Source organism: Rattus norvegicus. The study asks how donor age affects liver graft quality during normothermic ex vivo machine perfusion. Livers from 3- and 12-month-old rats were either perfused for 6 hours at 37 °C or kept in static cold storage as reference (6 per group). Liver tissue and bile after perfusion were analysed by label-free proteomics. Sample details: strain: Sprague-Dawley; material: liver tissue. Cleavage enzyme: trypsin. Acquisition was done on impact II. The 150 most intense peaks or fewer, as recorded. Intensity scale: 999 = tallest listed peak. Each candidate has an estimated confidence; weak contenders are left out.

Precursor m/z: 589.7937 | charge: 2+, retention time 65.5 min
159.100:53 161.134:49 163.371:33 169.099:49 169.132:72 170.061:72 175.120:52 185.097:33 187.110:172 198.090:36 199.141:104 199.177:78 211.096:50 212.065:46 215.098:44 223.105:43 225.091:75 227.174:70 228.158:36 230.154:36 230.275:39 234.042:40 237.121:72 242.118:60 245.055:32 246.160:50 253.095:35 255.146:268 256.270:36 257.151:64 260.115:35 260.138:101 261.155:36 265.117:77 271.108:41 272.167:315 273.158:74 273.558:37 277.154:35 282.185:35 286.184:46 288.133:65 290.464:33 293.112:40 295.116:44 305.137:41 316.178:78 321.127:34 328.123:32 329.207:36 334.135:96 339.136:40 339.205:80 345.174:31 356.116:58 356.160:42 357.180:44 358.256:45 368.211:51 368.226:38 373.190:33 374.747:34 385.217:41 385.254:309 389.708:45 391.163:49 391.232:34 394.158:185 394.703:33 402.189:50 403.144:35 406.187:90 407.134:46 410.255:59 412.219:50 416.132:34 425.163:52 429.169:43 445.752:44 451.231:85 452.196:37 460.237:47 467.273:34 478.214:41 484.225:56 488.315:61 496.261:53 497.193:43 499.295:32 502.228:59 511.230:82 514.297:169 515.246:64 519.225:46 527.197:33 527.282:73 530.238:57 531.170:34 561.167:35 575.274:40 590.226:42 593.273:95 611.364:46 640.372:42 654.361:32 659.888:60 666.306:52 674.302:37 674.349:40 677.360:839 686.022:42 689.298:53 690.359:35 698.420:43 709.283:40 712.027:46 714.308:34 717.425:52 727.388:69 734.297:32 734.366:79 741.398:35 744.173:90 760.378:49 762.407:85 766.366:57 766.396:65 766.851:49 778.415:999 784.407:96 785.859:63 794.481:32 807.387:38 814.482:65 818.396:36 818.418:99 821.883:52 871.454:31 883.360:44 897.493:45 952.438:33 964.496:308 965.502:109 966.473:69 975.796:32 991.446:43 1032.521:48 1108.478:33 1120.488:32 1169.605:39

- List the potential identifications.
  1. DVWTYELPR 99%

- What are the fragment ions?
  y1 at 175.120, y2 at 272.167, y3 at 385.254, y4 at 514.297, y5 at 677.360, y6 at 778.415, y6 2+ at 389.708, y7 at 964.496, b2 at 215.098, b4 at 502.228, y2-NH3 at 255.146, y3-NH3 at 368.226, b4-H2O at 484.225, a2 at 187.110, a3 at 373.190, int. TY-CO at 237.121, int. WT-CO at 260.138, int. TY at 265.117, int. WT at 288.133, int. YE at 293.112, int. TYE at 394.158, y7 isotope at 965.502

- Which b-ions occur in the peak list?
  b2 and b4.

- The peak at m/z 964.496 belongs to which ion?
  Peak m/z 964.496 -> y7: the last 7 residues (WTYELPR), charge 1+.